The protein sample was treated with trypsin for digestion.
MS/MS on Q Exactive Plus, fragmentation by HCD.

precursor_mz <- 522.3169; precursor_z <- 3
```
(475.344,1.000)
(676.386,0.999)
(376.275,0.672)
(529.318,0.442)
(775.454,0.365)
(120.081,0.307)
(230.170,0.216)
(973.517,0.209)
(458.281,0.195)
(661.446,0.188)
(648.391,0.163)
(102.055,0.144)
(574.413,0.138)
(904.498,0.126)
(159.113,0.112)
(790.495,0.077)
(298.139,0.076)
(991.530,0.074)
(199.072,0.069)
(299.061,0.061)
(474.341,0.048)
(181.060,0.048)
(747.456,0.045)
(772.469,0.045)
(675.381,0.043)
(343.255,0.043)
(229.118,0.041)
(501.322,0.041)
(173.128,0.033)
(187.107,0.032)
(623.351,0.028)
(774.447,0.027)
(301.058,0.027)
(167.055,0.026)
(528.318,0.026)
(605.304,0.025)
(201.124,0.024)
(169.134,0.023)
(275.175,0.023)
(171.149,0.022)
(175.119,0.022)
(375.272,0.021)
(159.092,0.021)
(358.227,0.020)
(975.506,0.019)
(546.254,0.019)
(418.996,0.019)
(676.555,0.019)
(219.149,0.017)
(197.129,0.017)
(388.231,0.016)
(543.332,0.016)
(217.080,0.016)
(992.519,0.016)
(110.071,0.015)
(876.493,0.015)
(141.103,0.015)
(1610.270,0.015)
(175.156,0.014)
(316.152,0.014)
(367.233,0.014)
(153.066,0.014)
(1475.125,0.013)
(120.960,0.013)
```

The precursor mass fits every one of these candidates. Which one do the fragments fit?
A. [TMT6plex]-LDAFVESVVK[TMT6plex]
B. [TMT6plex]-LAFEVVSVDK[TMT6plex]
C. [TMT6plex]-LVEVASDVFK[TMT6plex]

The answer is A, [TMT6plex]-LDAFVESVVK[TMT6plex].

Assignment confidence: 0.99
Ion assignments:
  102.055 E immonium
  120.081 F immonium
  159.113 int SV-CO
  187.107 int SV
  199.072 int ES-H2O
  201.124 int VE-CO
  217.080 int ES
  229.118 int VE
  230.170 tag ion
  298.139 int VES-H2O
  316.152 int VES
  343.255 b1
  376.275 y1
  458.281 b2
  475.344 y2
  501.322 a3
  529.318 b3
  574.413 y3
  648.391 a4
  661.446 y4
  676.386 b4
  747.456 a5
  775.454 b5
  904.498 b6
  973.517 b7-H2O
  991.530 b7